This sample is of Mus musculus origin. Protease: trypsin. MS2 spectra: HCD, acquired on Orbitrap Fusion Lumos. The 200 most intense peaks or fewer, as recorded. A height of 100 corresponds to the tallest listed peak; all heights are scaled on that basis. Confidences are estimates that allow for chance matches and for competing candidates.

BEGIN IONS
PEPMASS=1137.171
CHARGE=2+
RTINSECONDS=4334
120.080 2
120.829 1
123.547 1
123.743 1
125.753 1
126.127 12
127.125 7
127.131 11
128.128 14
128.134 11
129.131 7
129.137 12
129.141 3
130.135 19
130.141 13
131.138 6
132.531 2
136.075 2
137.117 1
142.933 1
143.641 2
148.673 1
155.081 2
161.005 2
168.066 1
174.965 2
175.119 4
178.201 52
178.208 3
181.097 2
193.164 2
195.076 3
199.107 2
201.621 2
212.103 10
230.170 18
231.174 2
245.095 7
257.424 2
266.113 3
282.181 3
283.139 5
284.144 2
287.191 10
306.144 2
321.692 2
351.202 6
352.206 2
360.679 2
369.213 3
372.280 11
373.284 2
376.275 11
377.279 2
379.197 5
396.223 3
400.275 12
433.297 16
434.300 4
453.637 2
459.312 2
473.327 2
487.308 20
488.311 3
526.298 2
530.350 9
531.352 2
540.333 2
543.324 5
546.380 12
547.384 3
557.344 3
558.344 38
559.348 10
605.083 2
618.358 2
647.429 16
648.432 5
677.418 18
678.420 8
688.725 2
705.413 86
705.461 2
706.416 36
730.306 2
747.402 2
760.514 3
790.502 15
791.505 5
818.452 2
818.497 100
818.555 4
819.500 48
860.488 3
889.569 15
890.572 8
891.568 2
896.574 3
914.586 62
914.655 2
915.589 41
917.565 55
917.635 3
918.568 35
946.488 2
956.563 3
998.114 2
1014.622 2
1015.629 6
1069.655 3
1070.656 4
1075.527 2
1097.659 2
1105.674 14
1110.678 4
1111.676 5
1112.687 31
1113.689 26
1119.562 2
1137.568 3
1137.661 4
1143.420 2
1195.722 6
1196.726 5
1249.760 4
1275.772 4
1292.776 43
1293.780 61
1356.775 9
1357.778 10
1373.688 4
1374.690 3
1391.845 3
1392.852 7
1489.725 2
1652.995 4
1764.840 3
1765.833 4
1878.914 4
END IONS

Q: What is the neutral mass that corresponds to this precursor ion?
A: 2272.327 Da, calculated as (m/z − 1.00728) × 2.

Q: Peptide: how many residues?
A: Residues: 18.

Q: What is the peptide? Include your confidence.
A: [TMT6plex]-GISAFLVPM[Oxidation]PTPGLTLGK[TMT6plex]
Confidence: high

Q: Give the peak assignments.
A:
120.080 → imm. F
126.127 → reporter
127.125 → reporter
127.131 → reporter
128.128 → reporter
128.134 → reporter
129.131 → reporter
129.137 → reporter
129.141 → reporter
130.135 → reporter
130.141 → reporter
131.138 → reporter
155.081 → PG internal
181.097 → PT-H2O internal
199.107 → PT internal
230.170 → tag ion
231.174 → tag ion iso1
245.095 → PM[Oxidation] internal
287.191 → b1
306.144 → SAF internal
369.213 → TPGL internal
372.280 → a2
373.284 → a2 iso1
376.275 → y1
377.279 → y1 iso1
400.275 → b2
433.297 → y2
434.300 → y2 iso1
459.312 → a3
487.308 → b3
488.311 → b3 iso1
530.350 → a4
531.352 → a4 iso1
540.333 → b4-H2O
546.380 → y3
547.384 → y3 iso1
558.344 → b4
559.348 → b4 iso1
647.429 → y4
648.432 → y4 iso1
677.418 → a5
678.420 → a5 iso1
705.413 → b5
706.416 → b5 iso1
760.514 → y5
790.502 → a6
791.505 → a6 iso1
818.497 → b6
819.500 → b6 iso1
889.569 → a7
890.572 → a7 iso1
891.568 → a7 iso2
896.574 → y7-H2O
914.586 → y7
915.589 → y7 iso1
917.565 → b7
918.568 → b7 iso1
1014.622 → b8
1015.629 → y8
1097.659 → b9-CH4SO
1112.687 → y9
1113.689 → y9 iso1
1195.722 → y10-CH4SO
1196.726 → y10-CH4SO iso1
1292.776 → y11-CH4SO
1293.780 → y11-CH4SO iso1
1356.775 → y11
1357.778 → y11 iso1
1391.845 → y12-CH4SO

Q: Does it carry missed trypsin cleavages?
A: None present.

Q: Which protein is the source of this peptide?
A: Short-chain specific acyl-CoA dehydrogenase, mitochondrial (Acads, Q07417), residues 209 to 226.

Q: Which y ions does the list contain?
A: y1, y2, y3, y4, y5, y7, y8, y9 and y11.

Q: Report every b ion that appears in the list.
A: b1, b2, b3, b4, b5, b6, b7 and b8.